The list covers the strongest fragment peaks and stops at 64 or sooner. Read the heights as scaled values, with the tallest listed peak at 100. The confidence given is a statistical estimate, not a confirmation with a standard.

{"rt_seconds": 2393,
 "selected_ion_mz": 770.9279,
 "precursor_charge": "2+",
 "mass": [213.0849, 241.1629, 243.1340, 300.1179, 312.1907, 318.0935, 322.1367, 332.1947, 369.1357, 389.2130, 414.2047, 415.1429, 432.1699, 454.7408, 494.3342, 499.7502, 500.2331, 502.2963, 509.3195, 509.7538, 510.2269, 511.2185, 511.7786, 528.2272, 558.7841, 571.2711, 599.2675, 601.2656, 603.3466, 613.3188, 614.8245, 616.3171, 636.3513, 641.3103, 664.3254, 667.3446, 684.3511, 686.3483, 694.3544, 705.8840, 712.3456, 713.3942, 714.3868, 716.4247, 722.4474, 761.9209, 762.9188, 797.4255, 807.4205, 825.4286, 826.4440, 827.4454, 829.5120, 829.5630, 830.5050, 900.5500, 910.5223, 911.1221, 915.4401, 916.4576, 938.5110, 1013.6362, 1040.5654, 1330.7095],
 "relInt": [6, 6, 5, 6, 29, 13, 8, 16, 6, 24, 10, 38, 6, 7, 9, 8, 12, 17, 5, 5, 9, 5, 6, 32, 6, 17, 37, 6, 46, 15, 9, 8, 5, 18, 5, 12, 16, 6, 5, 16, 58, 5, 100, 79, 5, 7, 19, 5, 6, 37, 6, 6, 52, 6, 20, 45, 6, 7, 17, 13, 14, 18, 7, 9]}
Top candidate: LPDSDLAIITIGQGK, 0.99
Theoretical neutral mass: 1539.8508 Da
Precursor mass error: -6.2 ppm
Explained intensity: 70%
Backbone bonds with an ion: 10 of 14
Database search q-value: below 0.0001
Peaks accounted for:
- int(PD), 213.0849
- int(PDS), 300.1179
- int(DSD), 318.0935
- y3, 332.1947
- y4, 389.2130
- int(PDSD), 415.1429
- a5, 500.2331
- y5, 502.2963
- b5, 528.2272
- int(PDSDLA), 599.2675
- y6, 603.3466
- a6, 613.3188
- b6, 641.3103
- a7, 684.3511
- y14-NH3^2, 705.8840
- b7, 712.3456
- y14^2, 714.3868
- y7, 716.4247
- parent-H2O^2, 761.9209
- b8-H2O, 807.4205
- b8, 825.4286
- y8, 829.5120
- y9, 900.5500
- a9, 910.5223
- b9, 938.5110
- y10, 1013.6362
- y13, 1330.7095

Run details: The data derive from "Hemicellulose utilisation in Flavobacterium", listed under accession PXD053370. The sample was taken from Flavobacterium sp. F52. Sample conditions: strain: DSM2064 (UW101); material: whole cells; medium: minimal A medium with xyloglucan. The peptides result from digestion with trypsin. MS used: Orbitrap Fusion.